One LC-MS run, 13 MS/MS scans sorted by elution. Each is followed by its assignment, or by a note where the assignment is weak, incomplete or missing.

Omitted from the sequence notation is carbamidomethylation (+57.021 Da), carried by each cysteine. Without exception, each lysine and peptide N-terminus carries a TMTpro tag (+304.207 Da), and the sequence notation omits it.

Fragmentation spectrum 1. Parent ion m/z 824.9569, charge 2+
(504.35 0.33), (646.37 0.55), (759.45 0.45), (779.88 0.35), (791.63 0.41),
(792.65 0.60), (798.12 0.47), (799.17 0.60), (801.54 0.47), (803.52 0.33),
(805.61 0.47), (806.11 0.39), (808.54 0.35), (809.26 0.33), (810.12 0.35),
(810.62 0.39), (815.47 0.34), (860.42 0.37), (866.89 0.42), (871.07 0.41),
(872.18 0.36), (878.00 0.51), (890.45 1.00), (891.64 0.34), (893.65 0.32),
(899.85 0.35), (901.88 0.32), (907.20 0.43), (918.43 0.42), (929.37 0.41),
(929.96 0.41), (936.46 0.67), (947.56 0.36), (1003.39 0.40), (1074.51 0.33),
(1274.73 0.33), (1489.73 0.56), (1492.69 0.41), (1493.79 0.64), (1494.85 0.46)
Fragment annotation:
ion	m/z
b2	504.35
b4	646.37
b5	759.45
y7	803.52
y8	890.45
y8 13C	891.64
y9	1003.39
y10	1074.51
Best candidate: AQAALSVNICAAR - 0.60

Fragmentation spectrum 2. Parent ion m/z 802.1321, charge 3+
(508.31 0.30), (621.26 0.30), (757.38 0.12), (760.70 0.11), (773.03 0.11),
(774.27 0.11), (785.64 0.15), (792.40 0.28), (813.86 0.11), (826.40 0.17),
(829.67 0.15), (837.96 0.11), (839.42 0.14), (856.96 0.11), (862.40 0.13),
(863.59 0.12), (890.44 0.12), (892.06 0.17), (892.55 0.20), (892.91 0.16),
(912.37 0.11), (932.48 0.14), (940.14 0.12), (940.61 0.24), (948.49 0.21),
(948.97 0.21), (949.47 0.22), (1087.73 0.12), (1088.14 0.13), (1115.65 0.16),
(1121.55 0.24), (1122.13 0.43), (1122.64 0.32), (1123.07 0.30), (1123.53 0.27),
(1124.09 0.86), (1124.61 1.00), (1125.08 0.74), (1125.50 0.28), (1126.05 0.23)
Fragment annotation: no assignments
Best candidate: unidentified

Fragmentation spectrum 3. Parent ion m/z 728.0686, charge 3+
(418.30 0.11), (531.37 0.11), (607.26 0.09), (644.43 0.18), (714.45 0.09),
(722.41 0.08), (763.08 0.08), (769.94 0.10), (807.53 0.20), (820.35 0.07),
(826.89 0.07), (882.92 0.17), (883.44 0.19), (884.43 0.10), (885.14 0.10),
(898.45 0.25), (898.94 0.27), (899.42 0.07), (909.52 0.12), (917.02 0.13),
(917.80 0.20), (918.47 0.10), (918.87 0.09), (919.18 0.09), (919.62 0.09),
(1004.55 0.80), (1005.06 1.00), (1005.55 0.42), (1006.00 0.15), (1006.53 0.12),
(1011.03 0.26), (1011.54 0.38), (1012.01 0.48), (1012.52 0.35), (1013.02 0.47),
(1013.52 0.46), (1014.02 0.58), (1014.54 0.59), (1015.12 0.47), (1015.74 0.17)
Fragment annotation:
ion	m/z
b1	418.30
b2	531.37
y11²⁺	607.26
b3	644.43
p-H2O³⁺	722.41
y13²⁺	769.94
b4	807.53
b11²⁺	820.35
y14²⁺	826.89
y15²⁺	882.92
y8	883.44
y8 13C	884.43
b13²⁺	898.94
b15²⁺	1004.55
y9	1011.54
Best candidate: LLIYYSNQRPSGVPDR - 0.95
Monoisotopic mass: 2181.1867 Da | Mass error: -1.2 ppm | Cleavages seen: 10 of 15

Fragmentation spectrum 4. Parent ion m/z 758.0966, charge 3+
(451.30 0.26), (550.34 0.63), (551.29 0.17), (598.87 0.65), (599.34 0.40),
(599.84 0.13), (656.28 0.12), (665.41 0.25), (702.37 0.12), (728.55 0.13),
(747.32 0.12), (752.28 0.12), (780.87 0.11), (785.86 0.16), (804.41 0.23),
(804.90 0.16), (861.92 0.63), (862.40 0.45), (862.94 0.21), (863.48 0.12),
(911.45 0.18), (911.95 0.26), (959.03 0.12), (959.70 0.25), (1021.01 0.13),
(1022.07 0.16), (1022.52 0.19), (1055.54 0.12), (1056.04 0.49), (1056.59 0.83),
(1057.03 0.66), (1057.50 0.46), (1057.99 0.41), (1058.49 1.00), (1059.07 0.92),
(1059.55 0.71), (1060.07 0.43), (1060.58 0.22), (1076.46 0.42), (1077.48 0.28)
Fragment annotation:
ion	m/z
y1	451.30
y2	550.34
y2 13C	551.29
y5²⁺	598.87
y6²⁺	656.28
y3	665.41
b3	702.37
p-H2O³⁺	752.28
y9²⁺	785.86
b9²⁺	804.41
b10²⁺	861.92
b11²⁺	911.95
b7	1076.46
b7 13C	1077.48
Best candidate: SFYGMADKVDVK - 0.99
Monoisotopic mass: 2271.2755 Da | Mass error: -3.3 ppm | Cleavages seen: 6 of 11

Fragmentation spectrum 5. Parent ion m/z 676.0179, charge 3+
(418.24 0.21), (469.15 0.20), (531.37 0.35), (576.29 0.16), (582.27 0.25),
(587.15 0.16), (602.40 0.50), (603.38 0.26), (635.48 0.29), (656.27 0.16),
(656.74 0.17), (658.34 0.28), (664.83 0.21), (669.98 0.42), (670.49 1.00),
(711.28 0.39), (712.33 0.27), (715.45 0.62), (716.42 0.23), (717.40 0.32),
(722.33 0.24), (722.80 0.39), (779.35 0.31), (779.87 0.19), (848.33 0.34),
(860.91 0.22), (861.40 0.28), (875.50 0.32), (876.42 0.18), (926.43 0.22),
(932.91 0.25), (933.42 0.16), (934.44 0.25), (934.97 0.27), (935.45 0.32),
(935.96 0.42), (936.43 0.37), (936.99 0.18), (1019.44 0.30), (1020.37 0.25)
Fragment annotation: no assignments
Best candidate: unknown

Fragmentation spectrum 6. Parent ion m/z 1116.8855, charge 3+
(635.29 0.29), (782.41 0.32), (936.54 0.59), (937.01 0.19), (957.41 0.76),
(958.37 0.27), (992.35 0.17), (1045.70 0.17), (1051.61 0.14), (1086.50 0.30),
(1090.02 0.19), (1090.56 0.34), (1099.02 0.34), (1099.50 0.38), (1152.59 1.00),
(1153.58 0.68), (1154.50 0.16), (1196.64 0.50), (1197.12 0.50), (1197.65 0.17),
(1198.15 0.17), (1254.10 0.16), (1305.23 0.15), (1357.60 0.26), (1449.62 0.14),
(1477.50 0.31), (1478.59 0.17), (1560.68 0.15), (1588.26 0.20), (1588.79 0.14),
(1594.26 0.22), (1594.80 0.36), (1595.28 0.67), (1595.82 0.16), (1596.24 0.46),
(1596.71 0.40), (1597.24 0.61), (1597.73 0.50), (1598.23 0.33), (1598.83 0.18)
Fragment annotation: no assignments
Best candidate: not identified

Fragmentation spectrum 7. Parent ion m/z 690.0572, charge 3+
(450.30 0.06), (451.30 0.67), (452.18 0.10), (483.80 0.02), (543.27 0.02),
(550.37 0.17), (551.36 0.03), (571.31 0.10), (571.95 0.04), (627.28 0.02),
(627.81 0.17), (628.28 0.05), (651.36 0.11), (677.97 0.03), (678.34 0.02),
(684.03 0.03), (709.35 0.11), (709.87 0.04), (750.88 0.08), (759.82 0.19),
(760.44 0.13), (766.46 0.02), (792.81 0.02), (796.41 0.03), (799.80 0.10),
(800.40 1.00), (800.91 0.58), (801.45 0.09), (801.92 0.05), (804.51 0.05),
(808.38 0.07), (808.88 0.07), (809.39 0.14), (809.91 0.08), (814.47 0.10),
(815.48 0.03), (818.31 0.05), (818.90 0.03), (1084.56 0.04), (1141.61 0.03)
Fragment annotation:
ion	m/z
y1	451.30
y1 13C	452.18
y6-H2O²⁺	483.80
y2	550.37
y2 13C	551.36
b7²⁺	571.31
b8²⁺	627.81
y3	651.36
b9²⁺	709.35
b10-H2O²⁺	750.88
b10²⁺	759.82
y4-H2O	796.41
b11-H2O²⁺	800.40
b11²⁺	809.39
y4	814.47
y4 13C	815.48
b6	1084.56
b7	1141.61
Best candidate: SYETWIGIYTVK - 0.99
Monoisotopic mass: 2067.1538 Da | Mass error: -1.9 ppm | Cleavages seen: 6 of 11

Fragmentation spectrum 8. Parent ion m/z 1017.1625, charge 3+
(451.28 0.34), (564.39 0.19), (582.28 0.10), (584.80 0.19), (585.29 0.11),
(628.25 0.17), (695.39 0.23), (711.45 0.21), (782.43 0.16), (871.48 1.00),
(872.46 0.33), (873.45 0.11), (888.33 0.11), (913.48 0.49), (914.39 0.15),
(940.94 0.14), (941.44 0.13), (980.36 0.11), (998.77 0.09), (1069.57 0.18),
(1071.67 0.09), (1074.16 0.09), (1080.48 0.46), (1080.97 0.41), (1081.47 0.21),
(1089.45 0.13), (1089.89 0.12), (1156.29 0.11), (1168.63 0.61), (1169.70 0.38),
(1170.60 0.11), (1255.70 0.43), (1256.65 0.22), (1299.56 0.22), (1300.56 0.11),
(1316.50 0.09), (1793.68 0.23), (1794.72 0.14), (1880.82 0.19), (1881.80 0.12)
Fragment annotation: no assignments
Best candidate: unknown

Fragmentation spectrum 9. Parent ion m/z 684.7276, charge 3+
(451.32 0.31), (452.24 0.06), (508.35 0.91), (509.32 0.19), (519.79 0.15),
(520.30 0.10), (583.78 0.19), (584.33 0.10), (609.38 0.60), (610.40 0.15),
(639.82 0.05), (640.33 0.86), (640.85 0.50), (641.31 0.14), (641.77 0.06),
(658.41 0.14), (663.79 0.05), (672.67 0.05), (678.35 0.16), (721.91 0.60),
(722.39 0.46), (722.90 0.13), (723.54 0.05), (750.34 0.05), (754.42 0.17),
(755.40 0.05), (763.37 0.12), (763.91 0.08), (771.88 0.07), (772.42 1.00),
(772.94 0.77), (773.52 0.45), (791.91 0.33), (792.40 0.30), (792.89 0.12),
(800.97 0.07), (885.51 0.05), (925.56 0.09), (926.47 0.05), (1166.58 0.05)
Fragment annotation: no assignments
Best candidate: not identified

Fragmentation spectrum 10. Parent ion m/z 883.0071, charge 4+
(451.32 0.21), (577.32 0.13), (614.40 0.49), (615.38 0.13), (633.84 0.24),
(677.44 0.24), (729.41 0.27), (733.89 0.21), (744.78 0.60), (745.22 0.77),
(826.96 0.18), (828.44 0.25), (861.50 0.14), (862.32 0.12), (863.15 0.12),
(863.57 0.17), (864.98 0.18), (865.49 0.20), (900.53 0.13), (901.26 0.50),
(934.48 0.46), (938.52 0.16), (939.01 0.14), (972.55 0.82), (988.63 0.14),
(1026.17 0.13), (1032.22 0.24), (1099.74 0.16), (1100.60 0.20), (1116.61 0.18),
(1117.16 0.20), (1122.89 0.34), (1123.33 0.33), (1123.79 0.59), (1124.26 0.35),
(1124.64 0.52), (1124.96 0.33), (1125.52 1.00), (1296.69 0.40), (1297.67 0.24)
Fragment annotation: no assignments
Best candidate: unassigned

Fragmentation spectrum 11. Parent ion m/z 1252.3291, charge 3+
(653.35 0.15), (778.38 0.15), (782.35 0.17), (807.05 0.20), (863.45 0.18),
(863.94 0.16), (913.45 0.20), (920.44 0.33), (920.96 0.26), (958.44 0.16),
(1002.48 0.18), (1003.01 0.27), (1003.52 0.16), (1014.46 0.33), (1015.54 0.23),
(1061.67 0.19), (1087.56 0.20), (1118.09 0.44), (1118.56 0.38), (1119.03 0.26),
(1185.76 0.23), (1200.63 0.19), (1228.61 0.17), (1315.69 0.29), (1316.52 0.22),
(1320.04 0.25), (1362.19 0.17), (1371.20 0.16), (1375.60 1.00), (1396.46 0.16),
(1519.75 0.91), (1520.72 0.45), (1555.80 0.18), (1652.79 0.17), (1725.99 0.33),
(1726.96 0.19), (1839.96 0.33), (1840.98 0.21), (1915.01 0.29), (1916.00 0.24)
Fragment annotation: no assignments
Best candidate: none found

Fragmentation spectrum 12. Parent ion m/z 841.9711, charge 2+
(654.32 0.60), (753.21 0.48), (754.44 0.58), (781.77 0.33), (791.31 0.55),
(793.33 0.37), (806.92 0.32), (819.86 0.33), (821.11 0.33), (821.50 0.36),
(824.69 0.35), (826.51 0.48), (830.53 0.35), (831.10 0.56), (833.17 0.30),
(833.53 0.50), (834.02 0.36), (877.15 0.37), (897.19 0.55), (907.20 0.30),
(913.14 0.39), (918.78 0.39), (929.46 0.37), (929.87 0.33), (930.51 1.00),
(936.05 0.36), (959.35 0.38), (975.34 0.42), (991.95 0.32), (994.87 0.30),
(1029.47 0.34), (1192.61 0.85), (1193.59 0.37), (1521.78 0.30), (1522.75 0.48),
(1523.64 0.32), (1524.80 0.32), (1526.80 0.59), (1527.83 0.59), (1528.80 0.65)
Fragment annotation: no assignments
Best candidate: unidentified

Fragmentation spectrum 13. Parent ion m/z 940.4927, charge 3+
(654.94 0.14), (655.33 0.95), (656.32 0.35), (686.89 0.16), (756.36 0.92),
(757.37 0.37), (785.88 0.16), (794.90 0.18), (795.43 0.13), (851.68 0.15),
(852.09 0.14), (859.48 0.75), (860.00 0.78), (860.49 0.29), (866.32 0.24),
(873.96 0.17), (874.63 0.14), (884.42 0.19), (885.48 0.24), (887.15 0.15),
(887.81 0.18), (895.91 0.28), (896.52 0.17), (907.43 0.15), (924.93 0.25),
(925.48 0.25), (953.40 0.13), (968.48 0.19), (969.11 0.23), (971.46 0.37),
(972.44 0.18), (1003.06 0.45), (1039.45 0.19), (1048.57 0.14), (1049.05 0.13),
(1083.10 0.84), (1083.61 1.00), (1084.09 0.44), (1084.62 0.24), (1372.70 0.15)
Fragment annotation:
ion	m/z
y5	655.33
y5 13C	656.32
y6	756.36
y6 13C	757.37
b11-H2O²⁺	785.88
b11²⁺	794.90
b12-H2O²⁺	859.48
y7	884.42
b13²⁺	924.93
y8-H2O	953.40
b14²⁺	968.48
y8	971.46
y8 13C	972.44
b16²⁺	1083.10
b9	1372.70
Best candidate: LQADWVLEIDTFLSQTPYGYR - 0.90
Monoisotopic mass: 2818.4502 Da | Mass error: +2.1 ppm | Cleavages seen: 6 of 20

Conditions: The sample was taken from Macaca mulatta. Seminal fluid proteins digested on S-Trap micro with trypsin, labelled with TMTpro 18-plex in two plexes with pooled references; 2D reversed-phase fractionation (20 fractions), 140-min LC, Orbitrap Fusion SPS-MS3. The sample: run type: fraction series; material: seminal fluid; mixed conditions: pre-THC, moderate THC, heavy THC and post-discontinuation samples plus pooled reference. Peptides were generated by digestion with trypsin. Mass spectrometer: Orbitrap Fusion. The fragment scans are low resolution (about ±0.5 m/z).